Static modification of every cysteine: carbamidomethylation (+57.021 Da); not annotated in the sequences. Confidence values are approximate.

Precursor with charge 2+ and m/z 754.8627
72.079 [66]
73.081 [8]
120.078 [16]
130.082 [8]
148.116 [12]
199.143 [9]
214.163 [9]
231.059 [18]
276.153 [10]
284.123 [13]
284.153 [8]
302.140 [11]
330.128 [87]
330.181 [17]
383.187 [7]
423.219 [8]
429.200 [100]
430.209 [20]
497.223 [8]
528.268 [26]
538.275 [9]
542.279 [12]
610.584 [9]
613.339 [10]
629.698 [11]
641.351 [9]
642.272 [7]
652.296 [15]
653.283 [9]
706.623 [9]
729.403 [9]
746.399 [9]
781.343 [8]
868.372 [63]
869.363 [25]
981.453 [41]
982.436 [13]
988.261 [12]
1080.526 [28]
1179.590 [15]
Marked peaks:
y2 +EK	276.153
y3 +F	423.219
y5 +DN	652.296
y6 +E	781.343
y7 +S	868.372
y8 +L	981.453
y9 +V	1080.526
y10 +V	1179.590
b2 +DD	231.059
b3 +V	330.128
b4 +V	429.200
b5 +V	528.268
b6 +L	641.351
a3	302.140
int(VV)	199.143
imm V	72.079
imm F	120.078
imm V isotope	73.081
Peptide candidates:
#1 DDVVVLSEDNFEK [0.99]
Molecular formula: C65H101N15O26; Monoisotopic mass: 1507.7042 Da; Intensity explained: 69%; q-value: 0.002; Protein match: protein disulfide-isomerase (L484_001906, W9R6P5); Protein positions: 25-37; Cleavage: one end was not made by the enzyme; Stretches of unproven order: D9-N10, E12-K13

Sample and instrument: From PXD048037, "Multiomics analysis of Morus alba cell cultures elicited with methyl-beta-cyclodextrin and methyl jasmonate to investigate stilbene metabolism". Origin (species): Morus alba. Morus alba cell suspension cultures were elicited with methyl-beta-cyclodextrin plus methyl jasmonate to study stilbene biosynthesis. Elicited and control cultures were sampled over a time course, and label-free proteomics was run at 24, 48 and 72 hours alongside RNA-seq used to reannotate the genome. Conditions of this sample: material: suspension culture cells; extract: total protein, phenol extraction, tryptic digest; treatment: control (unelicited); time: 24 h. Proteolysis: trypsin. Which instrument and fragmentation? 6550 iFunnel Q-TOF LC/MS and CID.